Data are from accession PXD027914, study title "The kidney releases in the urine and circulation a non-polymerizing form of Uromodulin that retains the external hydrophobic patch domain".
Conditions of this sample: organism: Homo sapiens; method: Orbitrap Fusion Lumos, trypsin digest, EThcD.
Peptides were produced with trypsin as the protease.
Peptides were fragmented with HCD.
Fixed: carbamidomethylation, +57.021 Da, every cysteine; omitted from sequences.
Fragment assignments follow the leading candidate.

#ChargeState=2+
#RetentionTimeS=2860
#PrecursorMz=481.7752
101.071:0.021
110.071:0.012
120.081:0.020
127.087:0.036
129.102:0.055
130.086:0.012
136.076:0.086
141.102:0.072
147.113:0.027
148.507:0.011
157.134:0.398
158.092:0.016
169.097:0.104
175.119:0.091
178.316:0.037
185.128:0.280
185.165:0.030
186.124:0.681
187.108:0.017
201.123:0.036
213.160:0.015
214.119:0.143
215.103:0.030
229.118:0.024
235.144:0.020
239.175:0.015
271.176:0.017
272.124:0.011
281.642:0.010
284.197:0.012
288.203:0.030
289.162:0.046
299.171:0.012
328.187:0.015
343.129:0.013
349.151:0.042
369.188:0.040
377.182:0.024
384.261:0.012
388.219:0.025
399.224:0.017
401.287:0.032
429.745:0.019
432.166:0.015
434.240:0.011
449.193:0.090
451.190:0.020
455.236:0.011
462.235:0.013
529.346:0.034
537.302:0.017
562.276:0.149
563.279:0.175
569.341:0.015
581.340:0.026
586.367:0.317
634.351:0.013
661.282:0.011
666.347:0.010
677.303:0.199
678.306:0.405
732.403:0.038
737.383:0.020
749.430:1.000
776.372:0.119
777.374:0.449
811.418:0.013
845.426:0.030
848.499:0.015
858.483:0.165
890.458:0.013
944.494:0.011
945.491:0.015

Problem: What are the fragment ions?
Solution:
- y1, 175.119
- y2, 288.203
- y3, 401.287
- y4, 529.346
- y5, 586.367
- y6, 749.430
- y7, 848.499
- b2, 214.119
- b3, 377.182
- y1-NH3, 158.092
- y2-NH3, 271.176
- y3-NH3, 384.261
- y5-NH3, 569.341
- y6-NH3, 732.403
- a2, 186.124
- internal GQI, 299.171
- internal YGQ, 349.151
- internal YGQI, 462.235
- Q immonium, 101.071
- Y immonium, 136.076

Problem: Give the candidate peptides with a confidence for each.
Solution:
1. NVYGQILR (confidence 99%)
Probably co-isolated: ALVDLCGGR (2+), giving b2 185.128, b3 284.197, y3 289.162, b4 399.224, y4 449.193, y5 562.276, y6 677.303, y7 776.372